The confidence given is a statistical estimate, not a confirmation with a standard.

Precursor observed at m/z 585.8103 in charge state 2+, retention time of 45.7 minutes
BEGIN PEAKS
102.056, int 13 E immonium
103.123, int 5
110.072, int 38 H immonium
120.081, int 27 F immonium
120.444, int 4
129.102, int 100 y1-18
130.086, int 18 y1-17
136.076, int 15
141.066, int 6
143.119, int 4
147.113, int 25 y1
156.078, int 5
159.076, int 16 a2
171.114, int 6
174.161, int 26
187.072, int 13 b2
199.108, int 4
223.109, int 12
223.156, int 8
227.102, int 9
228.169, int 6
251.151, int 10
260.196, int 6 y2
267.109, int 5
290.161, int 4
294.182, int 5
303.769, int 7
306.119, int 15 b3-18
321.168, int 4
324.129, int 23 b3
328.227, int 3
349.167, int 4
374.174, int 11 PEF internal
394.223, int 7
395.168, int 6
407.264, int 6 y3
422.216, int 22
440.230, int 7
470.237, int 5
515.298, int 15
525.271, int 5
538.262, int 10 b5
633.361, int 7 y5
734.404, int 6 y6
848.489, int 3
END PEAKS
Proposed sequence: GEHLTPEFLK
Probability correct: 99%
Modified residues: none
Monoisotopic mass: 1169.6081 Da
Mass error: -1.7 ppm
Residues whose order the peaks leave open: G1-E2, P6-E7

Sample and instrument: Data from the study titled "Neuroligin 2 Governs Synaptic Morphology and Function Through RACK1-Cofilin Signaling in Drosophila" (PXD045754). The material is from Drosophila melanogaster. The sample: extract: affinity pull-down. Proteins were subjected to digestion with trypsin. Mass spectrometer Q Exactive, fragmentation HCD.